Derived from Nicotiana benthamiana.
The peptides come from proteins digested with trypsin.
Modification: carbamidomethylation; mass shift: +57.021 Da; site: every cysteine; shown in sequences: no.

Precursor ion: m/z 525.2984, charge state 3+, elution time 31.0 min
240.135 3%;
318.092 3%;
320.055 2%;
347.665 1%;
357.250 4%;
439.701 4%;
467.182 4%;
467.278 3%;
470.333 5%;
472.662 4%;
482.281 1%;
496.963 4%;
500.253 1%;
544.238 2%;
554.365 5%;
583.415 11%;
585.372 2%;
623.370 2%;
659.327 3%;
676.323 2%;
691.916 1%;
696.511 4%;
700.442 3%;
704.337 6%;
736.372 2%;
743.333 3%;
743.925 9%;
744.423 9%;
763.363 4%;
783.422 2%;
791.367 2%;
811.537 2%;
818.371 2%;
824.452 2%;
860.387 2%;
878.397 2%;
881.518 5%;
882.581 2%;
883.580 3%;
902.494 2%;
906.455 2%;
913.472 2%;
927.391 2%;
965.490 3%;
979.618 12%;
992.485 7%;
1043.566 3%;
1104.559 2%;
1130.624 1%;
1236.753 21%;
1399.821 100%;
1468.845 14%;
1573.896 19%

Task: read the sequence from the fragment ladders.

The precursor m/z of 525.2984 at charge 3+ translates to a neutral mass of 1572.873 Da.

y series (read from the C-terminus; start 19.018, water plus a proton):
y? 357.250: +338.232 = a gap (residues unknown)
y? 470.333: +113.083 = L/I
y? 583.415: +113.082 = L/I
y? 696.511: +113.096 = L/I
y? 811.537: +115.026 = D
y? 882.581: +71.044 = A
y? 979.618: +97.037 = P
y? 1236.753: +257.135 = maybe A + W, or E + K, or R + T; order not shown
y? 1399.821: +163.068 = Y
The whole peptide (MH+) lies 174.06 above the last y ion, matching a gap consistent with S + S

b series read N-terminus first; origin at a proton (1.007):
b? 467.182: +466.175 = a gap (residues unknown)
b? 763.363: +296.181 = a gap (residues unknown)
b? 878.397: +115.034 = D
b? 1104.559: +226.162 = a gap consistent with L/I + L/I

From b 467.182, y 1236.753 and the neutral mass: 129.05 = E
From b 467.182, y 979.618 and the neutral mass: 128.09 = K

So far the sequence reads [gap 174.06]YEKPADLLL[gap 338.232], with masses in place of the unread parts. Any L could be I.

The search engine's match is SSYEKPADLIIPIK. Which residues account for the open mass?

174.06 Da is SS, whose residues add up to 174.064.
338.232 Da is PIK, whose residues add up to 338.232.
The whole peptide comes to 1572.876 Da, against 1572.873 measured.

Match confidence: secure
Assigned peaks:
357.25	y(3)
470.33	y(4)
583.42	y(5)
696.51	y(6)
811.54	y(7)
882.58	y(8)
979.62	y(9)
554.37	y(10)^2
1236.75	y(11)
1399.82	y(12)
467.28	y(12)^3
743.93	y(13)^2
467.18	b(4)
763.36	b(7)
878.40	b(8)
439.70	b(8)^2
1104.56	b(10)
1468.85	y(13)-H2O
860.39	b(8)-H2O
1573.90	parent
744.42	y(13)^2 13C